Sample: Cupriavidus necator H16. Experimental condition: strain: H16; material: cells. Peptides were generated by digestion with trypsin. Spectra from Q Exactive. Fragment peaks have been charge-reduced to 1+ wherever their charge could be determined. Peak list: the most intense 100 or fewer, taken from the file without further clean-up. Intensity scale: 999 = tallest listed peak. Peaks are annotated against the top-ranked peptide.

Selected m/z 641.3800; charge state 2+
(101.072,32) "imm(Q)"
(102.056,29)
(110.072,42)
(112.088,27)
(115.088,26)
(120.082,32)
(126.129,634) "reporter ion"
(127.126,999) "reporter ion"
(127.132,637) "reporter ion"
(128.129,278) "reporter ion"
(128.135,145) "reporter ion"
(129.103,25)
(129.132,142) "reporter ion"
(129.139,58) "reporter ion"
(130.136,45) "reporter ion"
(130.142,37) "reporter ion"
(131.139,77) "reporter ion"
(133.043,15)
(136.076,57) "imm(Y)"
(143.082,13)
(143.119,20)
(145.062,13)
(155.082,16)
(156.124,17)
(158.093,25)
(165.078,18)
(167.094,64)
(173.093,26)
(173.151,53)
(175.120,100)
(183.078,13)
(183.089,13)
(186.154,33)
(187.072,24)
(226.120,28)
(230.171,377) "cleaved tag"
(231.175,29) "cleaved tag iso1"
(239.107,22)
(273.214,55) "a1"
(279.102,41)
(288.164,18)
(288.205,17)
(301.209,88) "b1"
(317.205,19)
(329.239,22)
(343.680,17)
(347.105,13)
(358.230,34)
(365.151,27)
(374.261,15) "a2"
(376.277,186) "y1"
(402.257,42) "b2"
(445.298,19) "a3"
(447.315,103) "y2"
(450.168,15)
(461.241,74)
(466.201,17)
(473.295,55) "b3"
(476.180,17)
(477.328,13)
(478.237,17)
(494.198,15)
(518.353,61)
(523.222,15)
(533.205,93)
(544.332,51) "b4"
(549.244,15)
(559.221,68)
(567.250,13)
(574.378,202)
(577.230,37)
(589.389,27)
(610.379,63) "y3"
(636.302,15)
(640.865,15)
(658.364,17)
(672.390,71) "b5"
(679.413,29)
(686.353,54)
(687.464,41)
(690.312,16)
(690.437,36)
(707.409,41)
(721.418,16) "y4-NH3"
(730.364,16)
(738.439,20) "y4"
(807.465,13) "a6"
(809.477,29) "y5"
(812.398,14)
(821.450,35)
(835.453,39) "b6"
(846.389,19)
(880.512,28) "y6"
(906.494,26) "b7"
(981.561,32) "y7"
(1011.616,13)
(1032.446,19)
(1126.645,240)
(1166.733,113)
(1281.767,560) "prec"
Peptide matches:
  (+229.16)-ATAAQYAK(+229.16) (confidence 99%)
Formula: C52[13C]8H98N12[15N]2O16
Calculated mass: 1280.7494 Da
Bonds covered: 7 of 7
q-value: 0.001
Measured neutral mass: 1280.745 Da